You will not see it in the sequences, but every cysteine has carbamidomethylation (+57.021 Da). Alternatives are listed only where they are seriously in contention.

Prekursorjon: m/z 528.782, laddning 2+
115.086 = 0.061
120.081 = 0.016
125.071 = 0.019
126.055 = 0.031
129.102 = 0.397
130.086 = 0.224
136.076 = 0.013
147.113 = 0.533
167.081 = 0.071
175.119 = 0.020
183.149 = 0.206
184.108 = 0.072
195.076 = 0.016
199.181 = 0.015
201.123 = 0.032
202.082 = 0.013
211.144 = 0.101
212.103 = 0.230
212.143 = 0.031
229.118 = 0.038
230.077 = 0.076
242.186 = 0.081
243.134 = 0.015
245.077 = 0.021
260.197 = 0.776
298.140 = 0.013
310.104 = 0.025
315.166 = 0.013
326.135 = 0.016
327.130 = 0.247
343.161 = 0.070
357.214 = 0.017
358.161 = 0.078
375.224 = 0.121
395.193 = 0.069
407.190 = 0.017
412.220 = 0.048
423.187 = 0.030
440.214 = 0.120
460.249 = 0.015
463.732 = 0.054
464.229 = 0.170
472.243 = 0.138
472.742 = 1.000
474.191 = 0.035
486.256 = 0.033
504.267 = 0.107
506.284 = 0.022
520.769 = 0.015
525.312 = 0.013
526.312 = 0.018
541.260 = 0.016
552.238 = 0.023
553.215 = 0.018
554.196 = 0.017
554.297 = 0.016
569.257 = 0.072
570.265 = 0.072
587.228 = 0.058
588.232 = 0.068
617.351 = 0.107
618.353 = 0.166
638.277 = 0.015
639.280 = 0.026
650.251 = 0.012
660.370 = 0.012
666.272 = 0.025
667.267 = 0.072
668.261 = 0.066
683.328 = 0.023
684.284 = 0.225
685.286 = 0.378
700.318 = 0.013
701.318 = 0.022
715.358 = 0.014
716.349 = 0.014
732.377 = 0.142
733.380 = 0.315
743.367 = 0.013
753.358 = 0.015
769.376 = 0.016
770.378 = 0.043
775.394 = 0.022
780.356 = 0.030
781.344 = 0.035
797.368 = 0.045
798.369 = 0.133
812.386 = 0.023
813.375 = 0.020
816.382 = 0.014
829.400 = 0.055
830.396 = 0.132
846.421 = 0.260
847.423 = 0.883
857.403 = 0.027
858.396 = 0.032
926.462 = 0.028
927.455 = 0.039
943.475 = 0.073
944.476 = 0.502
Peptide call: LPNDLEDLK [0.99]
Modifications: none
Formula: C46H77N11O17
Monoisotopic mass: 1055.5499 Da
Share of listed intensity explained: 44%
Bond coverage: 8 of 8
Species: Homo sapiens
Neutral mass: 1055.549 Da
What each peak is: 147.113 -> y1, 260.197 -> y2, 375.224 -> y3, 504.267 -> y4, 617.351 -> y5, 732.377 -> y6, 846.421 -> y7, 943.475 -> y8, 472.243 -> y8 2+, 211.144 -> b2, 440.214 -> b4, 797.368 -> b7, 129.102 -> y1-H2O, 130.086 -> y1-NH3, 242.186 -> y2-H2O, 357.214 -> y3-H2O, 486.256 -> y4-H2O, 715.358 -> y6-NH3, 829.400 -> y7-NH3, 463.732 -> y8-NH3 2+, 423.187 -> b4-NH3, 183.149 -> a2, 412.220 -> a4, 769.376 -> a7, 327.130 -> int(PND), 343.161 -> int(NDL), 358.161 -> int(DLE), 569.257 -> int(PNDLE), 684.284 -> int(PNDLED)

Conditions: The sample comes from Homo sapiens. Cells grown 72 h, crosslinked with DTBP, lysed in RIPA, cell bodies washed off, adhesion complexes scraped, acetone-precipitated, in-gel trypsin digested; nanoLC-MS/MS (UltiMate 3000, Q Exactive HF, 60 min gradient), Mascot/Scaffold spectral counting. The sample: material: integrin adhesion complexes from keratinocytes; time: 72 h culture; extract: DTBP-crosslinked integrin adhesion complex isolation, in-gel trypsin digestion. Cleaved with trypsin. Measured on Q Exactive HF.